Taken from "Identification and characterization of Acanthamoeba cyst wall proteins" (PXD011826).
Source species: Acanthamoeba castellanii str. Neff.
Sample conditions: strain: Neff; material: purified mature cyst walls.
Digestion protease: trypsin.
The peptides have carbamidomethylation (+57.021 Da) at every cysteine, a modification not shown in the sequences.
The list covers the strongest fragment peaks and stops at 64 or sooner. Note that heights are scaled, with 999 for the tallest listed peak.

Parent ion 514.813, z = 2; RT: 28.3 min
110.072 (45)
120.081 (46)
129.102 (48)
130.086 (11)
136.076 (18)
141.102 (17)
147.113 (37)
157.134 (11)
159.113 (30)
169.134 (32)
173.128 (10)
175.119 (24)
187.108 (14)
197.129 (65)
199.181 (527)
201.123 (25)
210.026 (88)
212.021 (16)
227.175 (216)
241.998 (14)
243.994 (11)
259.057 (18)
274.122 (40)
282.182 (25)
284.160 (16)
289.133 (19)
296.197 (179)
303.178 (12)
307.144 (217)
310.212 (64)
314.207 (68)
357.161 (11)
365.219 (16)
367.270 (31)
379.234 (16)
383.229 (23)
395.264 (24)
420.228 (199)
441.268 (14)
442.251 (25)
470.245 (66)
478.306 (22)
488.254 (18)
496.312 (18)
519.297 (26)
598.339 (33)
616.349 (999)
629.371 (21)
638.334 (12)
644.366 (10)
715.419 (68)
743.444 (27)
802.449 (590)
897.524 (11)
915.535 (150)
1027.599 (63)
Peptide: ILSVPVLCK (0.99)
Matched intensity: 85% | Backbone bonds with an ion: 8 of 8 | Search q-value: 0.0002 | Protein: CBS domain containing protein (ACA1_147740, L8GJM0) | Protein positions: 49-57 | Taxon: Acanthamoeba castellanii | Precursor neutral mass: 1027.611 Da | Order not shown by the fragments: none
Fragment ions: y1 at 147.113 | y2 at 307.144 | y3 at 420.228 | y4 at 519.297 | y5 at 616.349 | y6 at 715.419 | y7 at 802.449 | y8 at 915.535 | b2 at 227.175 | b3 at 314.207 | y1-H2O at 129.102 | y1-NH3 at 130.086 | y2-H2O at 289.133 | y8-H2O at 897.524 | b3-H2O at 296.197 | b4-H2O at 395.264 | a2 at 199.181 | int. SV-CO at 159.113 | int. VP-CO at 169.134 | int. LS-CO at 173.128 | int. SV at 187.108 | int. VP at 197.129 | int. LS at 201.123 | int. LC at 274.122 | int. SVP at 284.160 | int. PVL at 310.212 | int. SVPV at 383.229 | int. PVLC at 470.245